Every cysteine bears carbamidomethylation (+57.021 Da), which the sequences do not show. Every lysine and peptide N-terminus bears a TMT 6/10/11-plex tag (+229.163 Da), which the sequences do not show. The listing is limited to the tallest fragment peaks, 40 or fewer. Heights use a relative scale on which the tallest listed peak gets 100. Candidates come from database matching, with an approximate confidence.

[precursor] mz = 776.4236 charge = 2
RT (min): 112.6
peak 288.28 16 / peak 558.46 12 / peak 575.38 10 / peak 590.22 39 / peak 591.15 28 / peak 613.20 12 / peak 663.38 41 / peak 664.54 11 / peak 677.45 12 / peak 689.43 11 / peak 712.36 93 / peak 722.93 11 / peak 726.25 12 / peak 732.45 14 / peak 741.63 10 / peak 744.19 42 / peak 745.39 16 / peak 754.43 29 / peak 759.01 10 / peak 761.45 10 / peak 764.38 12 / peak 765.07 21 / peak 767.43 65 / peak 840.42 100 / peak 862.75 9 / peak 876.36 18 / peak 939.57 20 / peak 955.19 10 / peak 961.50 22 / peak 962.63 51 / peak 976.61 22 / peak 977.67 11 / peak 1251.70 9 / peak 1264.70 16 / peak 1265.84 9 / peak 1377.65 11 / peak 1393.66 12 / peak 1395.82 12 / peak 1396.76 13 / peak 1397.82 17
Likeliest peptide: AYFNDVPVELR
Chance of being right: 98%
Molecular formula: C69[13C]4H111N16[15N]O20
Theoretical neutral mass: 1550.8296 Da
Precursor error: +2.0 ppm
Explained intensity: 38%
Bonds covered: 5 of 10
Observed mass: 1550.833 Da
Assignments:
- 288.28: y2
- 712.36: y6
- 1251.70: y10
- 840.42: b5
- 939.57: b6
- 1264.70: b9
- 1377.65: b10
- 767.43: prec-H2O^2+
- 1265.84: b9 isotope

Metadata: The origin of the sample is Paratrimastix pyriformis. Recorded for this sample: material: cells; tmt channels: differential centrifugation subcellular fractions (LOPIT). Digestion: trypsin. The instrument in this experiment was Orbitrap Fusion; ions were fragmented by CID. The fragment scans are low resolution (about ±0.5 m/z).